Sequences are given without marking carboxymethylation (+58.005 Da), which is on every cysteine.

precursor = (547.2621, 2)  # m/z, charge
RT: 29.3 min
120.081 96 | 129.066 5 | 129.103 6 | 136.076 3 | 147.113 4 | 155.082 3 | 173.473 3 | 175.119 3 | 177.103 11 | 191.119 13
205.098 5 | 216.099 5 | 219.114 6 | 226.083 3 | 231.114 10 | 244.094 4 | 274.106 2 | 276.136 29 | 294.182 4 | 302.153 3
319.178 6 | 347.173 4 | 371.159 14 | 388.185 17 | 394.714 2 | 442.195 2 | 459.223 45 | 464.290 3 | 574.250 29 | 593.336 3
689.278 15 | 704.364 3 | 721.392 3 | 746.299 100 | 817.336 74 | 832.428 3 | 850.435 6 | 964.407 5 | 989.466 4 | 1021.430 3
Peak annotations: 147.113: y(1), 294.182: y(2), 464.290: y(4), 593.336: y(5), 721.392: y(6), 850.435: y(7), 244.094: b(2), 129.103: y(1)-H2O, 704.364: y(6)-NH3, 832.428: y(7)-H2O, 226.083: b(2)-H2O, 216.099: a(2), 120.081: imm F
Hits: {"NEEQEGLFK": "99%"}
Chemical formula: C47H72N12O18
Precursor error: +0.8 ppm
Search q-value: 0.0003
Source protein: Mucin 5B, oligomeric mucus/gel-forming (MUC5B, A0A8W4FBP7)
Organism: Sus scrofa
Neutral mass: 1092.510 Da
Residues whose order the peaks leave open: N1-E2, G6-L7

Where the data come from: Material from Sus scrofa was analysed. Sample details: material: vocal fold; treatment: decellularized. Protein digestion was performed with trypsin. MS instrument: Orbitrap Fusion.